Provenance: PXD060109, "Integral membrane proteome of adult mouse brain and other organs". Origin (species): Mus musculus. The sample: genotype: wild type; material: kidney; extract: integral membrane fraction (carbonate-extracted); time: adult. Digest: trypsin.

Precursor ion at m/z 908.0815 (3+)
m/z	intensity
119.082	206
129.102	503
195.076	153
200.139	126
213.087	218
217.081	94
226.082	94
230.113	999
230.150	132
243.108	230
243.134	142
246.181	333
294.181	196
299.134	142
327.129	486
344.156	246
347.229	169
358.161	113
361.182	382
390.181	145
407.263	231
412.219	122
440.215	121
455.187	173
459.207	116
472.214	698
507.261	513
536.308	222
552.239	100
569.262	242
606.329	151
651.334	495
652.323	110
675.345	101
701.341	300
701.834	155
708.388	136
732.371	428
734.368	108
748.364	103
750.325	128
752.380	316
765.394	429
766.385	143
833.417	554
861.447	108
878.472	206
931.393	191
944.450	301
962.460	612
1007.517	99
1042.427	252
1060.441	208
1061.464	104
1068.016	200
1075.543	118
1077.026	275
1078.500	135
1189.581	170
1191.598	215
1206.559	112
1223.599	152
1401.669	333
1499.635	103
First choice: TQNQPPVLEDTPDNIETGS[+79.9663]VC[+57.0215]TKV
Est. probability: 99%
Other candidates: none close
Mods: phosphorylation on S19 and carbamidomethylation on C21
Formula: C110H181N30O46PS
Monoisotopic mass: 2721.2205 Da
Share of listed intensity explained: 76%
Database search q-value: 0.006
Species: Mus musculus
Observed mass: 2721.223 Da
Explained peaks: b(2)-NH3 (213.087); DT internal (217.081); b(2) (230.113); TK internal (230.150); QN internal (243.108); LE internal (243.134); y(2) (246.181); PPV internal (294.181); b(3)-NH3 (327.129); b(3) (344.156); y(3) (347.229); LED internal (358.161); C[+57.0215]TK internal (390.181); PPVL internal (407.263); PDNI internal (440.215); b(4)-NH3 (455.187); LEDT internal (459.207); b(4) (472.214); y(4) (507.261); PPVLE internal (536.308); b(5)-NH3 (552.239); b(5) (569.262); y(5) (606.329); PPVLED internal (651.334); y(6)-H3PO4 (675.345); y(13)-H3PO4(2+) (701.341); y(7)-H3PO4 (732.371); b(7)-NH3 (748.364); y(13)(2+) (750.325); b(7) (765.394); y(8)-H3PO4 (833.417); b(8)-NH3 (861.447); b(8) (878.472); y(8) (931.393); y(9)-H3PO4 (962.460); b(9) (1007.517); y(9)-H2O (1042.427); y(9) (1060.441); y(10)-H3PO4 (1075.543); y(20)-H3PO4(2+) (1077.026); y(11)-H3PO4 (1189.581); b(11)-NH3 (1206.559); b(11) (1223.599); y(13)-H3PO4 (1401.669); y(13) (1499.635)